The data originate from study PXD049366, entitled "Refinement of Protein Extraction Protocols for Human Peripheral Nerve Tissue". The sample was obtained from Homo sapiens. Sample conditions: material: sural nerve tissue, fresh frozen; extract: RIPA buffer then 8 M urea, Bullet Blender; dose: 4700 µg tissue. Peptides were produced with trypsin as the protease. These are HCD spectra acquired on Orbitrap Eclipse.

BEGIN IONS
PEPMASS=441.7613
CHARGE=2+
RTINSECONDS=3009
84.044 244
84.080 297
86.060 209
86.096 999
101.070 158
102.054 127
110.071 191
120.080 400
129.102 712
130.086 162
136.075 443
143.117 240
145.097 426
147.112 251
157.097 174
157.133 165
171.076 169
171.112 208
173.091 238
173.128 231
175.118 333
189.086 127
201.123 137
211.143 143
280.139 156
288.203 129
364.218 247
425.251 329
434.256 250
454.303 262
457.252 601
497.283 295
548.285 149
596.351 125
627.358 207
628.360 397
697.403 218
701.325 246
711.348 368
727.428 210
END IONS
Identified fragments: 84.044 = imm(Q-NH3); 86.096 = imm(L/I); 101.070 = imm(Q); 129.102 = a2; 157.097 = b2; 175.118 = y1; 457.252 = y4; 627.358 = y6
Proposed peptides:
- GVVGLPGQR (confident, 99%)
PTMs: none
Chemical formula: C38H67N13O11
Mass error: -0.3 ppm
Intensity explained: 31%
Backbone bonds with an ion: 4 of 8
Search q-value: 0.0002
Protein: Collagen alpha-1(I) chain (COL1A1, P02452)
Position in protein: 959-967
Residues whose order the peaks leave open: G1-V2, G4-L5, P6-Q8